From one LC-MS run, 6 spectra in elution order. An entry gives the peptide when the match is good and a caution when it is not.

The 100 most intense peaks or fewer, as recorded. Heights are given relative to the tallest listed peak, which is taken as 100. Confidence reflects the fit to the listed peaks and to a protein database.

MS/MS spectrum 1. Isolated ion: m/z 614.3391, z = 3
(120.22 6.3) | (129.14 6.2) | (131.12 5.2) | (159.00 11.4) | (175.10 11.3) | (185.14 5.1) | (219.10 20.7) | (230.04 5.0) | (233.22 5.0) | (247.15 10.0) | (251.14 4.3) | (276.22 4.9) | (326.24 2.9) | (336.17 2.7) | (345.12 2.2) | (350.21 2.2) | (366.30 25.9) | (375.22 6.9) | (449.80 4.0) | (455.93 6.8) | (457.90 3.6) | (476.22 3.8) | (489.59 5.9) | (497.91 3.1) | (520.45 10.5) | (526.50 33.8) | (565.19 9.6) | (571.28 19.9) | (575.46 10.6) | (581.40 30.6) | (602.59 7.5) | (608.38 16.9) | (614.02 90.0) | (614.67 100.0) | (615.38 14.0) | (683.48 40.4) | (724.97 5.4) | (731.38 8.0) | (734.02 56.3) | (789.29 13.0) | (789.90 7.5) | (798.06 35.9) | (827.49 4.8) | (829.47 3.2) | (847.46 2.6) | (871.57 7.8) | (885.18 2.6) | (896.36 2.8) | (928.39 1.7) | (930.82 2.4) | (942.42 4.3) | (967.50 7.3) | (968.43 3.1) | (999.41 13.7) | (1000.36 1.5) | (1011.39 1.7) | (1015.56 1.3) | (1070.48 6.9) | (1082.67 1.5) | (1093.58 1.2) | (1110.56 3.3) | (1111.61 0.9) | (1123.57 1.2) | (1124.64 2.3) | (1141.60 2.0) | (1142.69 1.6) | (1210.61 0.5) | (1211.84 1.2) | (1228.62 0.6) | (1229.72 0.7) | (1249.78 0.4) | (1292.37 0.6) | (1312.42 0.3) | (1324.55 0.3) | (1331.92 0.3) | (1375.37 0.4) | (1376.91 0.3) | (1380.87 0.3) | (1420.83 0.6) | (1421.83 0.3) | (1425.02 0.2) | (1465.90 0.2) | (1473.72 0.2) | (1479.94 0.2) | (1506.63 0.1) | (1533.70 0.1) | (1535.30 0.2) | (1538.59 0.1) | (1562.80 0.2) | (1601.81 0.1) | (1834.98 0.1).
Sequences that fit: no reliable match

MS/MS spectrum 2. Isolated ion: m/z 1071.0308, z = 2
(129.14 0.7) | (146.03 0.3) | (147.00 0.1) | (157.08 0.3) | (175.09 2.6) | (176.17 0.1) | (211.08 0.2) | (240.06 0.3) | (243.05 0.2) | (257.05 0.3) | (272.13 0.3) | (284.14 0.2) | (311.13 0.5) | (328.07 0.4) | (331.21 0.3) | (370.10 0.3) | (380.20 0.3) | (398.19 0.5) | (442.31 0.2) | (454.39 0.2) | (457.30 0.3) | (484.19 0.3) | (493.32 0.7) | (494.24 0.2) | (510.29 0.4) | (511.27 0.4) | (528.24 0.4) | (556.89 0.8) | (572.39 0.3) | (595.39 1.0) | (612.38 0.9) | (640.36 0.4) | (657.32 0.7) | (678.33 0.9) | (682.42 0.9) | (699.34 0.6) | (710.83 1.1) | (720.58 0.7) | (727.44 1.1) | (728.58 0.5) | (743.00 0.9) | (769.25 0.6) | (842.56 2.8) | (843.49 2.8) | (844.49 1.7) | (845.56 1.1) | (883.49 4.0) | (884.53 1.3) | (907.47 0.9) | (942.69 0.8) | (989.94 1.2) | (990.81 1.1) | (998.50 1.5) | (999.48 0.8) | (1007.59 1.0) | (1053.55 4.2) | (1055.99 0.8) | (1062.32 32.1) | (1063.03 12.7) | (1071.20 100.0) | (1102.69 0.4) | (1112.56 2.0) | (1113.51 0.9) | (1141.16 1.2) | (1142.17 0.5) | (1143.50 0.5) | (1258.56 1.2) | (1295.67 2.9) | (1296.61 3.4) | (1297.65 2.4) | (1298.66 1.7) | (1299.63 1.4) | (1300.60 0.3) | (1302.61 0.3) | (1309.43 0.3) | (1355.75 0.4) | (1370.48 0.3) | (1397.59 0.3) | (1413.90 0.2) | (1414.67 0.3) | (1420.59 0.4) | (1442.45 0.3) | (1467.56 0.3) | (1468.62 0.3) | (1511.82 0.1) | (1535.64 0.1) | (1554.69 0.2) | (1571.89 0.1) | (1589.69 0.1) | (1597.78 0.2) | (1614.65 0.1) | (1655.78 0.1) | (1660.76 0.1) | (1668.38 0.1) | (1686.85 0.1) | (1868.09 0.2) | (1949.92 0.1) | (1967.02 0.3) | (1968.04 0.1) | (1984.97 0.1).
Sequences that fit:
  QQASLEEQN[Deamidated]NDALSPAIRR, toss-up
  QQASLEEQNN[Deamidated]DALSPAIRR, long shot
  QQASLEEQ[Deamidated]NNDALSPAIRR, long shot
Annotated peaks, taking the likeliest candidate:
mz,ion
175.09,y1
331.21,y2
612.38,y5
883.49,y8
998.50,y9
1112.56,y10
556.89,y10^2
678.33,y12^2
743.00,y13^2
907.47,y16^2
657.32,b6
1258.56,b11
595.39,y5-NH3
682.42,y6-NH3
1062.32,p-H2O^2
884.53,y8 M+1
999.48,y9 M+1
1113.51,y10 M+1

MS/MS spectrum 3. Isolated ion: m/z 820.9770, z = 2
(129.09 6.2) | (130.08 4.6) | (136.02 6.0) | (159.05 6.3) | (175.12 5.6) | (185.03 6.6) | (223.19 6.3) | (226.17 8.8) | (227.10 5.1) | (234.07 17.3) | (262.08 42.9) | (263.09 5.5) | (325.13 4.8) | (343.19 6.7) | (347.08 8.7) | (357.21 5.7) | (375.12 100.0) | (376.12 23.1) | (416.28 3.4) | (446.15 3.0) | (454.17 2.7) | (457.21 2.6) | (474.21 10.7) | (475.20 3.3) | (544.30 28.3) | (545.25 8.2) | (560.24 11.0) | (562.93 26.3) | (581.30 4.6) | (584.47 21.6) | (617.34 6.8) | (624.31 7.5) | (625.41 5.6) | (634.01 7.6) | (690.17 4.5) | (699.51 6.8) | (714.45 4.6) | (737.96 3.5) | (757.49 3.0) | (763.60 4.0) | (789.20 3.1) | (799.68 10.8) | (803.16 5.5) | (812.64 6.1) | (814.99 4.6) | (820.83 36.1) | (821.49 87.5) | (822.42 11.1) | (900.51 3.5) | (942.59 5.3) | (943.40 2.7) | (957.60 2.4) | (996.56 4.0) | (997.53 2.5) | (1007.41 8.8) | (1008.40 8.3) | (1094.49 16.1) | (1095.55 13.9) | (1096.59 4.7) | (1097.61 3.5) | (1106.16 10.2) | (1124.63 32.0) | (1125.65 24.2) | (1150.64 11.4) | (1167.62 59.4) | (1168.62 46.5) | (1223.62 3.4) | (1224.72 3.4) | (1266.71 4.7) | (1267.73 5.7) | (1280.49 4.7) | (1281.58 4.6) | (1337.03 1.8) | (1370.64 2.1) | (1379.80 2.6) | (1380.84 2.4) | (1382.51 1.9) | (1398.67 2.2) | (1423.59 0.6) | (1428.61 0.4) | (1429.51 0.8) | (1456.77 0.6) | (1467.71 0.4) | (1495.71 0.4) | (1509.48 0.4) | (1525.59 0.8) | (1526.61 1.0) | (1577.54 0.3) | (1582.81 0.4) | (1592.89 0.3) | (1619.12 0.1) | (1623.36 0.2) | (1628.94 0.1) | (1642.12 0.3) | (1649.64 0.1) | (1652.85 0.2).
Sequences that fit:
  NFLVPQGK[Carbamyl]AVPATKK, very likely
PTMs: carbamylation on K8
Error: -0.9 ppm
Bond coverage: 6 of 14
Stretches of unproven order: N1-F2, P5-Q6, G7-K8, A9-V10, P11-K15
Annotated peaks:
mz,ion
544.30,y5
714.45,y7
942.59,y9
1167.62,y11
584.47,y11^2
1266.71,y12
634.01,y12^2
1379.80,y13
262.08,b2
375.12,b3
474.21,b4
1097.61,b10
129.09,y1-H2O
1150.64,y11-NH3
357.21,b3-H2O
457.21,b4-NH3
234.07,a2
347.08,a3
446.15,a4
475.20,b4 M+1
545.25,y5 M+1
943.40,y9 M+1
1168.62,y11 M+1
1380.84,y13 M+1

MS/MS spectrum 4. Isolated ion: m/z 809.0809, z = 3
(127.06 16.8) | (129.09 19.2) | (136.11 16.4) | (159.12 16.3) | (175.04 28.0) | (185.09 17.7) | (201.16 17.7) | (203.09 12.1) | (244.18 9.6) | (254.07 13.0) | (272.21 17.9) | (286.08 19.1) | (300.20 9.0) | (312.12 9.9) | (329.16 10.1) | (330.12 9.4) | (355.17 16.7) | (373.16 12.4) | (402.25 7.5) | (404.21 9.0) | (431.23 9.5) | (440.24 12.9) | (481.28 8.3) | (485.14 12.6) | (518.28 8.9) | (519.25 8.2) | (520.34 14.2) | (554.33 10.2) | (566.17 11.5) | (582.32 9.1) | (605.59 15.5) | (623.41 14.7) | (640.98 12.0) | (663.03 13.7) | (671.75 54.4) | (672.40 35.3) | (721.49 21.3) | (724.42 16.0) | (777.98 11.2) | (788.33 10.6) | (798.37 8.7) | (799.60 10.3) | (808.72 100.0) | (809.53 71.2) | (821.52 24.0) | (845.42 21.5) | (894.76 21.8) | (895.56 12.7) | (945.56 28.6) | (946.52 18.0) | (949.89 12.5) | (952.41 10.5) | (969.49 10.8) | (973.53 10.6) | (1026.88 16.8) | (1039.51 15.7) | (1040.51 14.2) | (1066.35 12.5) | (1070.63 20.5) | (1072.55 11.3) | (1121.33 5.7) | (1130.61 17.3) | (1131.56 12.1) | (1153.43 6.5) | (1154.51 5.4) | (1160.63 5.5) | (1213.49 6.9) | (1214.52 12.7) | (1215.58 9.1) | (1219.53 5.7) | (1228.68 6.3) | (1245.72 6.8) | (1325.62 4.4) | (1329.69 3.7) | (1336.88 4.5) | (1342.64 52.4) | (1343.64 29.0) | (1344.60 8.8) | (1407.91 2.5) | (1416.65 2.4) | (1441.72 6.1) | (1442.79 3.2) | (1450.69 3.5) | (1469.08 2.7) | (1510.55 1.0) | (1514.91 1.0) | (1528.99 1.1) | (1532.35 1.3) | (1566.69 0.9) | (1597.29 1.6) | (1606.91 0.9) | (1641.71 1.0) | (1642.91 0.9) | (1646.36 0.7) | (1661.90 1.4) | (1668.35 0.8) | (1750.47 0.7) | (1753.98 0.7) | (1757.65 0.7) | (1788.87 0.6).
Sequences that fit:
  DGISYTFSIVPN[Deamidated]ALGKDDEVRK, very likely
PTMs: deamidation on N12
Error: +1.5 ppm
Bond coverage: 11 of 21
Stretches of unproven order: D1-I3, A13-E19, V20-K22
Annotated peaks:
mz,ion
402.25,y3
1130.61,y10
1245.72,y11
623.41,y11^2
1342.64,y12
671.75,y12^2
1441.72,y13
721.49,y13^2
481.28,y13^3
777.98,y14^2
1641.71,y15
821.52,y15^2
1788.87,y16
894.76,y16^2
945.56,y17^2
1026.88,y18^2
1070.63,y19^2
286.08,b3
373.16,b4
129.09,y1-H2O
1325.62,y12-NH3
663.03,y12-H2O^2
355.17,b4-H2O
518.28,b5-H2O
136.11,immonium Y
1131.56,y10 M+1
1343.64,y12 M+1
1442.79,y13 M+1
1642.91,y15 M+1

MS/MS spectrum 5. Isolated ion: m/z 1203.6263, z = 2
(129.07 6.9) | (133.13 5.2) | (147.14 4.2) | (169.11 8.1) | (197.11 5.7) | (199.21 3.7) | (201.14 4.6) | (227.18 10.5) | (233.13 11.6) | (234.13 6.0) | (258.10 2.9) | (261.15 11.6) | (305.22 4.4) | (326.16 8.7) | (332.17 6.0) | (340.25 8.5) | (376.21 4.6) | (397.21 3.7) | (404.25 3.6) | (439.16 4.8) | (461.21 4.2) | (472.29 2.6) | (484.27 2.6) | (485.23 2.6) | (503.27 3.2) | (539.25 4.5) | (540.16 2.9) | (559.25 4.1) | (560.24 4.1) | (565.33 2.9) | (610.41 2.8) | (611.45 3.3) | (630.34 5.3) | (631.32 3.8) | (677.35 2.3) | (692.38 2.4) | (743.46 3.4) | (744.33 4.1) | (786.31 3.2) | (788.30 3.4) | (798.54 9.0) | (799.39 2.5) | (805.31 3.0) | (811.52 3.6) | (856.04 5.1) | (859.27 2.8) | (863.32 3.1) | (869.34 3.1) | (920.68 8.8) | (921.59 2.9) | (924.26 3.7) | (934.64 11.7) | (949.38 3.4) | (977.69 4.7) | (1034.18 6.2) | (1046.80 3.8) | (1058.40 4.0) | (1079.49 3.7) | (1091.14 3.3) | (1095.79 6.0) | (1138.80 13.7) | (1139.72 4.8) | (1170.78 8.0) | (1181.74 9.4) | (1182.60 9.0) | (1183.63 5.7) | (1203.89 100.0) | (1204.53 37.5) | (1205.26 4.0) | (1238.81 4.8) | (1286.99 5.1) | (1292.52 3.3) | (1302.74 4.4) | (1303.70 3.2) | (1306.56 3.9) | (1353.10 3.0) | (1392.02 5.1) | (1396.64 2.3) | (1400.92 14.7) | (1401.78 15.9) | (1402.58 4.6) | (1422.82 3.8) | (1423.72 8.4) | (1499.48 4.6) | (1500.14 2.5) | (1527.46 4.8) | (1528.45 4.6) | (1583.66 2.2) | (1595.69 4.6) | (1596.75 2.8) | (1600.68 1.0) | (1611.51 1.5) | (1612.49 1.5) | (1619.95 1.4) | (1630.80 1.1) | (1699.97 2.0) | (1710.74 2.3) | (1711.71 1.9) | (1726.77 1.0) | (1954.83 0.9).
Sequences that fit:
  ILIIGSVN[Deamidated]GDRMPVAGMAAYAASK, near certain
PTMs: deamidation on N8
Error: -2.8 ppm
Bond coverage: 12 of 23
Stretches of unproven order: G5-V7, G9-D10, R11-A15, G16-A18, A22-S23
Annotated peaks:
mz,ion
147.14,y1
305.22,y3
376.21,y4
539.25,y5
610.41,y6
869.34,y9
1423.72,y14
1595.69,y16
798.54,y16^2
1710.74,y17
856.04,y17^2
977.69,y20^2
1034.18,y21^2
227.18,b2
340.25,b3
811.52,b8
934.64,b19^2
129.07,y1-H2O
199.21,a2
1596.75,y16 M+1
1711.71,y17 M+1

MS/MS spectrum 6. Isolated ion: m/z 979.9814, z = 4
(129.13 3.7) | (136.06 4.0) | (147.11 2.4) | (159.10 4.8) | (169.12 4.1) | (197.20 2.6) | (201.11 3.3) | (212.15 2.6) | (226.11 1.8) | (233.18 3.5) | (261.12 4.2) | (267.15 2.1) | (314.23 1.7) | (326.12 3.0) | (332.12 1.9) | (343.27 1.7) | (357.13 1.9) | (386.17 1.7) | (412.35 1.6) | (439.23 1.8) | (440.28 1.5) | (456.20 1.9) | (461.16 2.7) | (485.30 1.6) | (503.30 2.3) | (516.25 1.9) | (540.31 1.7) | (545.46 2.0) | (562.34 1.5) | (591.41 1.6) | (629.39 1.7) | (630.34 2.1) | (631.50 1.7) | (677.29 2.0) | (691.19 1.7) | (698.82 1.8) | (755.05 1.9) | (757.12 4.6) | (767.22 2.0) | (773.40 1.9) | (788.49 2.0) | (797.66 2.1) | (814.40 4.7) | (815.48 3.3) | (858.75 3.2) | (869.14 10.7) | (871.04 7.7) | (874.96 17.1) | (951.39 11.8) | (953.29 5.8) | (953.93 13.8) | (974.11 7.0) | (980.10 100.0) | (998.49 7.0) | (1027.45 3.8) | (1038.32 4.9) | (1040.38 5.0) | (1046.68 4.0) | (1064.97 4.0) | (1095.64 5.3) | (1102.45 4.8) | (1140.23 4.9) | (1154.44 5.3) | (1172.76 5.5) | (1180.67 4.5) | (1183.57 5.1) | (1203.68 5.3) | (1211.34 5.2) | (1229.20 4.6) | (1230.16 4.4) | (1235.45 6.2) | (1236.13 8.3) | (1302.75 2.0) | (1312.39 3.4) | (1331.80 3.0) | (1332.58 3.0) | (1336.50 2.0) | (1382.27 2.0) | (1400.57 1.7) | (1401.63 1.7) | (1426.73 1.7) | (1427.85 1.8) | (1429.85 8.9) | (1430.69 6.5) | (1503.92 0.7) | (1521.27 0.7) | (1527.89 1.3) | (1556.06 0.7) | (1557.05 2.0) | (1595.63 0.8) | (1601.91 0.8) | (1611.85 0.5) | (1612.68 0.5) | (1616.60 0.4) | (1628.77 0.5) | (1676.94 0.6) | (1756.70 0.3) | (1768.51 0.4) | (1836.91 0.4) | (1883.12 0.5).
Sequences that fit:
  FLAETDQGPVPVEITEVEDDHVVVDGNHMLAGQNLK picked at isotope +1, likely
  FLAETDQGPVPVEITEVEDDHVVVDGN[Deamidated]HMLAGQNLK, long shot
Annotated peaks, taking the likeliest candidate:
mz,ion
147.11,y1
630.34,y6
698.82,y13^2
1095.64,y20^2
1331.80,y24^2
1429.85,y26^2
953.93,y26^3
1527.89,y28^2
1556.06,y29^2
261.12,b2
332.12,b3
461.16,b4
562.34,b5
677.29,b6
1211.34,b22^2
129.13,y1-H2O
357.13,y3-NH3
485.30,y4-NH3
314.23,b3-H2O
233.18,a2

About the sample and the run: Digestion: trypsin. Data were collected with HCD fragmentation on Orbitrap Fusion. Fragment m/z values are accurate only to about 0.5.